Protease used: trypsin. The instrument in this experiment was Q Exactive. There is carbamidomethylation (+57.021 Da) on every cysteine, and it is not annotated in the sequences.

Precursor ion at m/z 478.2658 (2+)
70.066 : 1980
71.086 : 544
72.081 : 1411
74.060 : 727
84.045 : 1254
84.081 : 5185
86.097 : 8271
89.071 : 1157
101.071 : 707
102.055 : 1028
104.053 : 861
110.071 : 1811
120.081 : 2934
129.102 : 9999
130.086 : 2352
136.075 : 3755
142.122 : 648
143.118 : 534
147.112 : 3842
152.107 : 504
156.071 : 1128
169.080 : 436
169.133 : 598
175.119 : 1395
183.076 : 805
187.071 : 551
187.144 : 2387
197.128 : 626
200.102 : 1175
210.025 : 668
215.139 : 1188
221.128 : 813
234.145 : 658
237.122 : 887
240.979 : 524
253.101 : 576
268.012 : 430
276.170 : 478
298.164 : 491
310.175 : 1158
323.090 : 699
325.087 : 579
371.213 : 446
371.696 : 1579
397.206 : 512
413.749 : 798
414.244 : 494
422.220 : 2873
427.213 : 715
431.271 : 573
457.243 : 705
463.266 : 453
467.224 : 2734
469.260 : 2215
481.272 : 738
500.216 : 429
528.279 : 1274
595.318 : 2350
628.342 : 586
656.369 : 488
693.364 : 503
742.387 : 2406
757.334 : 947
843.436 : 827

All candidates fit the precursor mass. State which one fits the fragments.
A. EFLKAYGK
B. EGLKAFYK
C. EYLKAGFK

Result: B, EGLKAFYK. A count of matched b and y ions gives 2 for A, 7 for B and 2 for C.

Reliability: high, 99%
Fragment matches: 147.112 y1, 310.175 y2, 457.243 y3, 528.279 y4, 656.369 y5, 413.749 y7^2, 187.071 b2, 129.102 y1-H2O, 130.086 y1-NH3, 481.272 b5-H2O, 628.342 b6-H2O, 102.055 a1, 469.260 parent-H2O^2, 84.045 imm(E-H2O), 84.081 imm(K-NH3), 86.097 imm(L/I), 120.081 imm(F), 136.075 imm(Y)